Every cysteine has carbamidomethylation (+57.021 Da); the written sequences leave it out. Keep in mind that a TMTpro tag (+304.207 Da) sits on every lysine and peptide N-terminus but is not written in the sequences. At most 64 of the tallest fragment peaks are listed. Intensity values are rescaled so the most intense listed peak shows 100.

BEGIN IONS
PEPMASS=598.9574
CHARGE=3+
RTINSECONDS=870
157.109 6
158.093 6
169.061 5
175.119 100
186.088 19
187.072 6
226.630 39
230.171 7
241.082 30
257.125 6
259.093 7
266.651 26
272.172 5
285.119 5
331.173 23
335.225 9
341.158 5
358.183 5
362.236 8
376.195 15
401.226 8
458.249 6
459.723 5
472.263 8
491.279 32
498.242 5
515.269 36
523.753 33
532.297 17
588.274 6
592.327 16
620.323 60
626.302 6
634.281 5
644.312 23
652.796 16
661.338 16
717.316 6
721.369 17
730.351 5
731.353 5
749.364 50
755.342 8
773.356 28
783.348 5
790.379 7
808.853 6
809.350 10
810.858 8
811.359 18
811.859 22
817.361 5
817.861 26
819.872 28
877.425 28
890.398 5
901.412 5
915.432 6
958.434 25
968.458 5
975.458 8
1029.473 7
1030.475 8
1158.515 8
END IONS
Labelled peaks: y1 +R at 175.119 | y5 at 532.297 | y5^2 at 266.651 | y6 +E at 661.338 | y6^2 at 331.173 | y7 +E at 790.379 | y8^2 +Q at 459.723 | y9 +G at 975.458 | y10^2 +A at 523.753 | y11^2 +E at 588.274 | y12^2 +E at 652.796 | y13^2 +E at 717.316 | b1 +G at 362.236 | b2 +E at 491.279 | b3 +E at 620.323 | b4 +E at 749.364 | b6 +AG at 877.425 | y1-H2O at 157.109 | y1-NH3 at 158.093 | y3-NH3 at 401.226 | y4-NH3 at 458.249 | y5-NH3 at 515.269 | y6-NH3 at 644.312 | y7-NH3 at 773.356 | y8-NH3 at 901.412 | y9-NH3 at 958.434 | y10-NH3 at 1029.473 | y11-NH3 at 1158.515 | b4-H2O at 731.353 | a3 at 592.327 | a4 at 721.369 | EG-H2O internal at 169.061 | GQ internal at 186.088 | EG internal at 187.072 | EE-H2O internal at 241.082 | AGQ internal at 257.125 | EE internal at 259.093 | GGSR internal at 358.183 | y10-NH3+i at 1030.475
Putative peptide: GEEEAGQEEGGSRR
P(correct): 0.99
Modified residues: only the fixed ones | Formula: C64[13C]7H116N22[15N]2O30 | Theoretical neutral mass: 1793.8465 Da | Precursor mass error: +2.2 ppm | Bonds covered: 10 of 13 | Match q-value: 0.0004 | Precursor neutral mass: 1793.850 Da | Stretches of unproven order: G10-R13

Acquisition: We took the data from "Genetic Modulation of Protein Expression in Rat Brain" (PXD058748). Sample from Rattus norvegicus. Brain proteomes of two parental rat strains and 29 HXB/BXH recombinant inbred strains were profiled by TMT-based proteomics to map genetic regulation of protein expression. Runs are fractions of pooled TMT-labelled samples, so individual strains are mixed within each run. The sample: material: whole brain. The protease used was trypsin. Acquisition: HCD on Orbitrap Fusion.